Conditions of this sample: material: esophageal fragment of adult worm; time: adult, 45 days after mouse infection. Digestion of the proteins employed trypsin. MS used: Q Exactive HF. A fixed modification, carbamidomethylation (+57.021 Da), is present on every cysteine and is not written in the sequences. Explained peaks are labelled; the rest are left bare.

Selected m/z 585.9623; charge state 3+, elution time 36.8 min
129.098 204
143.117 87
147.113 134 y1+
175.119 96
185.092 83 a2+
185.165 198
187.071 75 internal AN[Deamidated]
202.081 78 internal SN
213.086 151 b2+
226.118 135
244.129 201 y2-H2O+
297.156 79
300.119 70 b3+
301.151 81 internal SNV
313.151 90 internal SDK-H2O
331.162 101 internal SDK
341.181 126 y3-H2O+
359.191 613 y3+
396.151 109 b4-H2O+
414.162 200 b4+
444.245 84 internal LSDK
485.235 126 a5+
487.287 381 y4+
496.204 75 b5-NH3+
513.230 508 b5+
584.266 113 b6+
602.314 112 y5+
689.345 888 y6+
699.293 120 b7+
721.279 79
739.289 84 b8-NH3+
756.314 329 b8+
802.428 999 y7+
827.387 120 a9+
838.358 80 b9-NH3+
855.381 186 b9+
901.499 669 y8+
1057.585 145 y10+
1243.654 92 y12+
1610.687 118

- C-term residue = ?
  Lysine [K].

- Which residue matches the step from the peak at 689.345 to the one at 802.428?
  Difference 113.083, in line with leucine or isoleucine (L/I) (residue mass 113.084).

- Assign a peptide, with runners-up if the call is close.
  PDSNVAN[Deamidated]GVVLSDKPDK - firm

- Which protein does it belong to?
  Adducin related protein (A0A3Q0KCL7), residues 2 to 18; the same sequence is also encoded elsewhere (other genes: 1).